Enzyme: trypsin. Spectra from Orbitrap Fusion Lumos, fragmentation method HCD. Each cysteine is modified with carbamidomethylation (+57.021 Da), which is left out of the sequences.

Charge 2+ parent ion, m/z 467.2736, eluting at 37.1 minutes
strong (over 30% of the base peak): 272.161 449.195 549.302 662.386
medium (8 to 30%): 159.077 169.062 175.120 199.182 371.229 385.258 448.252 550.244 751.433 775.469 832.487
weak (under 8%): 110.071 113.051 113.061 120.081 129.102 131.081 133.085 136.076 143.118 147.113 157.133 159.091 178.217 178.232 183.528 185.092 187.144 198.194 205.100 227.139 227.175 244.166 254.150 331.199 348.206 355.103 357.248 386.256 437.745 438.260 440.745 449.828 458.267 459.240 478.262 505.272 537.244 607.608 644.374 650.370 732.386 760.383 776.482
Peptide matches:
1) TGLITTTAR (confidence 0.99)
Modifications: none
Molecular formula: C39H72N12O14
Precursor error: +3.8 ppm
Cleavages seen: 6 of 8
Observed mass: 932.533 Da
Residues whose order the peaks leave open: T6-A8
Fragment assignments: {"131.08": "a2", "159.08": "b2", "175.12": "y1", "199.18": "LI-CO internal", "227.18": "LI internal", "244.17": "a3", "254.15": "b3-H2O", "272.16": "b3", "448.25": "y4", "458.27": "p-H2O++", "549.30": "y5", "644.37": "y6-H2O", "662.39": "y6", "775.47": "y7", "832.49": "y8"}